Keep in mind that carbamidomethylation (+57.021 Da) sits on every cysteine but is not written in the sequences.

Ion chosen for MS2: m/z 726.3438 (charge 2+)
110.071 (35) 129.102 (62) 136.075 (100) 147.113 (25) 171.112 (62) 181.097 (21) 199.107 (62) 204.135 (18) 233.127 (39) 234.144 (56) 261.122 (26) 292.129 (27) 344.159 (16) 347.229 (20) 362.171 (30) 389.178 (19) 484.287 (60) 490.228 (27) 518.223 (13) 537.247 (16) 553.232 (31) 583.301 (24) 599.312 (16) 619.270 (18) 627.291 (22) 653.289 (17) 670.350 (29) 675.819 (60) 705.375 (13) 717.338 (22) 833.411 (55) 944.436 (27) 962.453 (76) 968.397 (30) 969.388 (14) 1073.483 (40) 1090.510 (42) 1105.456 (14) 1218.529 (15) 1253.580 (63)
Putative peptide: TPYQEYADHLSK 0.99
Modifications: none
Calculated mass: 1450.6729 Da
Precursor error: +0.1 ppm
Protein match: Small ribosomal subunit protein uS5 (100115790, A0A7M7G622)
Location: 253-264
Organism: Nasonia vitripennis
Annotation:
147.11  y1
234.14  y2
347.23  y3
484.29  y4
599.31  y5
670.35  y6
833.41  y7
962.45  y8
1090.51  y9
1253.58  y10
627.29  y10++
675.82  y11++
199.11  b2
362.17  b3
490.23  b4
619.27  b5
968.40  b8
1105.46  b9
553.23  b9++
1218.53  b10
653.29  b11++
129.10  y1-H2O
944.44  y8-H2O
1073.48  y9-NH3
537.25  y9-NH3++
181.10  b2-H2O
344.16  b3-H2O
171.11  a2
717.34  precursor-H2O++
233.13  int(PY-CO)
261.12  int(PY)
292.13  int(YQ)
389.18  int(PYQ)
518.22  int(PYQE)
110.07  immonium H
136.08  immonium Y

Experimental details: Sample organism: Nasonia vitripennis. The digest was prepared with trypsin. Acquisition instrument: Q Exactive HF.